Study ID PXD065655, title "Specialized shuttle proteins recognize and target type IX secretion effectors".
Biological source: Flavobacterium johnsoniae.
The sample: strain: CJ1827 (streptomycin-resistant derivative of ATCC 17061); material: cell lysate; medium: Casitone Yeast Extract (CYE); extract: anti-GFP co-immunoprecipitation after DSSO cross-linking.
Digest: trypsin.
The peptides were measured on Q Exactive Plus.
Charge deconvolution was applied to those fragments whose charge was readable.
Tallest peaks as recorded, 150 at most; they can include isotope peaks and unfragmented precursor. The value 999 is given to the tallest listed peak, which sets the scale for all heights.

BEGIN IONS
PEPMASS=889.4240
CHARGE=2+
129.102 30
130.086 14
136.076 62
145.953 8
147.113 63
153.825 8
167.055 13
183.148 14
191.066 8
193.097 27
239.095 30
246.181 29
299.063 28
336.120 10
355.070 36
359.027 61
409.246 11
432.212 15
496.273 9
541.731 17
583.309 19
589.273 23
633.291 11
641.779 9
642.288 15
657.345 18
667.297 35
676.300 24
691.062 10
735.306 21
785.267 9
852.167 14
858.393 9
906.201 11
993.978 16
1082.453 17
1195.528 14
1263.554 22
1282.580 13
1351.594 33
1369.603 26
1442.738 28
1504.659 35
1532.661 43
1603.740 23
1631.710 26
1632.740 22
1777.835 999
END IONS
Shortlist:
  (cam)-YDENRPYSISSYVK - 0.35
  YD(cam)ENRPYSISSYVK - 0.35
  anything else - 0.30
Precursor neutral mass: 1776.833 Da
Peak identities (first sequence):
- 1777.835: precursor
- 147.113: y1
- 136.076: imm Y
- 1532.661: b12
- 1351.594: b11-H2O
- 129.102: y1-H2O
- 246.181: y2
- 1442.738: y12
- 193.097: a1
- 1369.603: b11
- 676.300: b11-H2O^2
- 589.273: b9-H2O^2
- 735.306: b5
- 583.309: y5
- 657.345: y11^2
- 1082.453: b8
- 541.731: b8^2
- 130.086: y1-NH3
- 1195.528: b9
- 1282.580: b10
- 409.246: y3
- 336.120: b2
- 641.779: b10^2
- 496.273: y4